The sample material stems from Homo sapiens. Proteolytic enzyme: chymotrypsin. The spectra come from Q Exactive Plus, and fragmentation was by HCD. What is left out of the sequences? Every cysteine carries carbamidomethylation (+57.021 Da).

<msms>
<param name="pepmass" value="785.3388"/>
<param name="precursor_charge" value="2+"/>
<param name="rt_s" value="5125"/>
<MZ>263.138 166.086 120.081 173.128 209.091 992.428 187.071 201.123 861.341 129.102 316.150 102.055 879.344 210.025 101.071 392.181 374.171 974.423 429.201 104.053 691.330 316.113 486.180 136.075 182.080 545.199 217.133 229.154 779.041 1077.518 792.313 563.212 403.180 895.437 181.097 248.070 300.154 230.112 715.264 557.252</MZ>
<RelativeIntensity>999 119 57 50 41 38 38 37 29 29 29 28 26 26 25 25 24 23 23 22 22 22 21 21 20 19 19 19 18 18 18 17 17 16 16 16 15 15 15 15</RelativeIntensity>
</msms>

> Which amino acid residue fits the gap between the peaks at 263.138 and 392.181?
Delta = 129.043; match: glutamate (E) (residue mass 129.043).

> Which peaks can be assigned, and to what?
ion	m/z
y1	166.086
y2	263.138
y3	392.181
y6	691.330
b2	201.123
b3	316.150
b4	403.180
b5	563.212
b8	879.344
b9	992.428
y3-H2O	374.171
b5-H2O	545.199
b8-H2O	861.341
b9-H2O	974.423
a2	173.128
GE internal	187.071
TQ internal	230.112
SC internal	248.070
LGE internal	300.154
GEE internal	316.113
imm Q	101.071
imm E	102.055
imm F	120.081

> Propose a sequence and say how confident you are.
SLDSCSTQLGEEPF
Estimated probability: 0.99
Other contenders: none close

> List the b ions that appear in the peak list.
b2, b3, b4, b5, b8 and b9.

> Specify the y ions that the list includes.
y1, y2, y3 and y6.

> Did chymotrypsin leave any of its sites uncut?
n = 2; after L2 and L9.